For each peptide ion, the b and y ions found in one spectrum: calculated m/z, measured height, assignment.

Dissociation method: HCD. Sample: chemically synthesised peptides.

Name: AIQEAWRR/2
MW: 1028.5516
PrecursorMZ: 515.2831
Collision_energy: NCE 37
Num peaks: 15
175.119 999 y1
185.128 357 b2
294.672 386 y4^2
313.187 181 b3
331.220 48 y2
359.193 76 y5^2
423.222 511 y6^2
442.230 106 b4
479.764 338 y7^2
513.267 69 b5
517.299 78 y3
588.336 155 y4
717.379 142 y5
845.438 185 y6
855.447 118 b7

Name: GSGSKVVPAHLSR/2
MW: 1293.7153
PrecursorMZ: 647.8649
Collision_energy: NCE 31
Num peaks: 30
145.061 12 b2
175.119 50 y1
202.082 10 b3
262.151 22 y2
289.114 55 b4
340.696 7 y6^2
375.235 26 y3
390.230 7 y7^2
417.209 72 b5
460.751 13 b10^2
503.811 61 y9^2
512.294 28 y4
516.278 259 b6
517.293 65 b11^2
547.327 31 y10^2
575.838 57 y11^2
583.331 21 y5
615.346 287 b7
619.354 25 y12^2
680.384 999 y6
712.399 11 b8
779.452 508 y7
783.436 12 b9
878.521 439 y8
920.495 11 b10
1006.616 57 y9
1033.579 10 b11
1093.648 9 y10
1120.611 16 b12
1150.669 7 y11

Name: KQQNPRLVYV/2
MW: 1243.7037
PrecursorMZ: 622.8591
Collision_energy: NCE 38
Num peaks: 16
118.086 66 y1
257.161 139 b2
281.150 210 y2
376.712 148 b6^2
385.219 32 b3
433.254 65 b7^2
482.788 71 b8^2
564.320 77 b9^2
649.403 36 y5
746.456 625 y6
752.416 34 b6
860.499 407 y7
865.500 75 b7
964.569 119 b8
988.557 999 y8
1116.616 805 y9

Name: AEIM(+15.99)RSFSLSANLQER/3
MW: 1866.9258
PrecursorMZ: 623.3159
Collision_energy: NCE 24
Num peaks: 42
175.119 68 y1
201.087 257 b2
216.614 4 y3^2
273.156 23 y4^2
304.162 97 y2
309.157 11 b5^2
314.171 39 b3
330.177 67 y5^2
352.673 30 b6^2
365.696 47 y6^2
409.212 130 y7^2
426.208 57 b7^2
432.220 390 y3
465.754 82 y8^2
469.724 235 b8^2
509.270 41 y9^2
526.266 137 b9^2
545.304 285 y4
569.782 175 b10^2
582.804 31 y10^2
605.300 84 b11^2
617.308 370 b5
659.347 732 y5
662.322 99 b12^2
704.340 113 b6
718.864 118 b13^2
730.384 573 y6
777.888 199 y13^2
782.893 9 b14^2
817.416 999 y7
834.430 411 y14^2
847.414 9 b15^2
851.408 165 b7
898.952 32 y15^2
930.500 139 y8
938.440 312 b8
1017.532 127 y9
1051.524 175 b9
1138.556 52 b10
1164.601 10 y10
1209.593 31 b11
1323.636 19 b12

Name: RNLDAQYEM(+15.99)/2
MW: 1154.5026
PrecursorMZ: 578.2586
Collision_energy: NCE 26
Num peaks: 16
166.053 823 y1
271.151 19 b2
285.653 11 b5^2
295.096 272 y2
349.683 47 b6^2
384.235 58 b3
431.214 72 b7^2
458.159 294 y3
495.736 39 b8^2
499.262 176 b4
570.299 162 b5
586.218 38 y4
657.255 26 y5
698.358 960 b6
861.421 812 b7
990.464 999 b8

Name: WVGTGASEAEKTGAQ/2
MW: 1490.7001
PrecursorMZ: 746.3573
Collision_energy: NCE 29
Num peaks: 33
147.076 365 y1
218.114 78 y2
275.135 43 y3
286.155 598 b2
343.176 165 b3
376.183 83 y4
444.224 79 b4
460.720 8 y9^2
501.246 41 b5
504.278 275 y5
572.283 70 b6
575.273 14 y12^2
603.784 77 y13^2
633.320 184 y6
637.804 14 b13^2
653.318 63 y14^2
659.315 33 b7
673.323 64 b14^2
704.357 271 y7
788.357 33 b8
833.400 163 y8
859.394 15 b9
920.432 364 y9
988.437 35 b10
991.469 133 y10
1048.491 291 y11
1116.532 23 b11
1149.538 129 y12
1206.560 999 y13
1217.580 36 b12
1274.601 18 b13
1305.628 103 y14
1345.638 80 b14

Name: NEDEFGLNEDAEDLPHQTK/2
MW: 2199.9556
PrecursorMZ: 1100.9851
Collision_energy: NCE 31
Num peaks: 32
147.113 24 y1
244.093 364 b2
248.160 81 y2
359.120 229 b3
376.219 135 y3
488.162 279 b4
513.278 144 y4
610.331 999 y5
635.231 49 b5
692.252 67 b6
698.821 14 y12^2
723.415 300 y6
755.363 9 y13^2
783.873 33 y14^2
805.336 69 b7
838.442 139 y7
857.408 40 y15^2
919.379 11 b8
921.929 21 y16^2
967.484 84 y8
979.442 24 y17^2
1038.521 193 y9
1048.422 29 b9
1153.548 153 y10
1282.591 135 y11
1396.634 278 y12
1478.555 14 b13
1509.718 65 y13
1566.740 244 y14
1713.808 65 y15
1842.850 13 y16
1957.877 10 y17

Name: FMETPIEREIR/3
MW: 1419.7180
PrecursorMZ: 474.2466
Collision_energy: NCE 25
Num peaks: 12
175.119 16 y1
279.116 64 b2
287.177 5 y4^2
288.203 49 y2
408.159 10 b3
417.246 1 y3
456.767 76 y7^2
507.291 173 y8^2
509.206 4 b4
571.812 999 y9^2
573.347 2 y4
637.332 397 y10^2

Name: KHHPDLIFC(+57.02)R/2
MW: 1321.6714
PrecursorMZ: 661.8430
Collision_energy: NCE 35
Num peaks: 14
175.119 164 y1
266.161 205 b2
335.150 27 y2
403.220 206 b3
460.737 49 y7^2
482.218 51 y3
529.266 166 y8^2
595.302 40 y4
597.795 40 y9^2
708.386 359 y5
823.413 108 y6
920.466 999 y7
1057.525 240 y8
1194.584 31 y9

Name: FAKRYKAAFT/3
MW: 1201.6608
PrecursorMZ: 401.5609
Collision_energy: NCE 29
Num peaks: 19
120.066 740 y1
219.113 136 b2
252.158 22 b4^2
267.134 132 y2
333.690 4 b5^2
347.208 37 b3
397.737 115 b6^2
428.737 17 y7^2
433.256 328 b7^2
468.774 846 b8^2
492.785 231 y8^2
503.309 31 b4
528.303 999 y9^2
537.303 7 y5
542.309 652 b9^2
666.372 14 b5
794.467 61 b6
865.504 118 b7
936.541 86 b8

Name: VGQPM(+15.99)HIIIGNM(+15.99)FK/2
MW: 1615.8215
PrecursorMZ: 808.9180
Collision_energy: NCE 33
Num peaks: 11
147.113 840 y1
157.097 177 b2
285.156 280 b3
294.181 490 y2
612.281 775 y5
666.303 215 b6
666.844 829 y11^2
725.365 578 y6
838.449 999 y7
892.471 258 b8
1088.592 286 y9